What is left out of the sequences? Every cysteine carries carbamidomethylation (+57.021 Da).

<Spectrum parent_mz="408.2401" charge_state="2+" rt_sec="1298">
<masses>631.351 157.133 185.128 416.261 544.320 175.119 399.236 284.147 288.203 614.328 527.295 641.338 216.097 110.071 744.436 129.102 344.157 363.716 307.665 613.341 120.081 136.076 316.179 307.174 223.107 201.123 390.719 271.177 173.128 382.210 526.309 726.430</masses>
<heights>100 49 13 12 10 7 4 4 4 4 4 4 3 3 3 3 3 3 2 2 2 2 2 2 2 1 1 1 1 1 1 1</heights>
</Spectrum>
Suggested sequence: AISQQIR
Conf.: probable
Could also be: ALSQARGL [outside chance]
PTMs: none
Elemental formula: C34H62N12O11
Calculated mass: 814.4661 Da
Explained intensity: 92%
Bond coverage: 6 of 6
Measured neutral mass: 814.466 Da
Specificity: one end was not made by the enzyme
Order taken from the database: none
Fragment ions (top candidate): y1 +R at 175.119, y2 +I at 288.203, y3 +Q at 416.261, y4 +Q at 544.320, y5 +S at 631.351, y5 2+ at 316.179, y6 +I at 744.436, b2 +AI at 185.128, y2-NH3 at 271.177, y4-H2O at 526.309, y4-NH3 at 527.295, y5-H2O at 613.341, y5-NH3 at 614.328, y5-H2O 2+ at 307.174, y5-NH3 2+ at 307.665, y6-H2O at 726.430, y6-H2O 2+ at 363.716, b4-H2O at 382.210, a2 at 157.133, precursor-H2O 2+ at 399.236, internal IS-CO at 173.128, internal IS at 201.123, internal SQ at 216.097, internal SQQ at 344.157

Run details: Data were collected with HCD fragmentation on Orbitrap Fusion ETD. These are synthetic peptides, not a digest.